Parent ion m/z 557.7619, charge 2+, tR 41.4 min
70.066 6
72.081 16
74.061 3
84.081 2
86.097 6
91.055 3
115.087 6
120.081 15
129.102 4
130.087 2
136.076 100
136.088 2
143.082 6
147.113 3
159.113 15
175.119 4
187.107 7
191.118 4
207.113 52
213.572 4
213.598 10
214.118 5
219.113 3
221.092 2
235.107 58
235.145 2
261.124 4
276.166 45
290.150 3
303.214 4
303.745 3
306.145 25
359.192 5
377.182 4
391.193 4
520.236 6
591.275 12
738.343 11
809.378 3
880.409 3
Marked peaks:
74.061	immonium T
115.087	int. AA-CO
120.081	immonium F
136.076	immonium Y
143.082	int. AA
175.119	y1+
191.118	int. AF-CO
207.113	a2+
214.118	int. AAA
219.113	int. AF
235.107	b2+
276.166	y2+
290.150	int. AAF
306.145	b3+
377.182	b4+
391.193	y3+
520.236	y4+
591.275	y5+
738.343	y6+
809.378	y7+
880.409	y8+
Peptide: YAAAFAEDTR
Est. probability: 0.99
Modifications: none
Explained intensity: 78%
Bond coverage: 8 of 9
From protein: Cysteine--tRNA ligase (cysS, A0A3F3H0W4)
Protein positions: 92-101
Neutral mass: 1113.509 Da
Residues the ladder does not order: Y1-A2

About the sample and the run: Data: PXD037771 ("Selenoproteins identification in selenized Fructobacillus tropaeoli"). The sample derives from Fructobacillus tropaeoli. Sample conditions: strain: CRL 2034; material: cell-free extract; medium: MRSf; time: 24 h growth; extract: size-exclusion chromatography selenium peak fraction, trypsin digest. Protease: trypsin. Spectra were acquired by HCD fragmentation; the instrument was Q Exactive HF.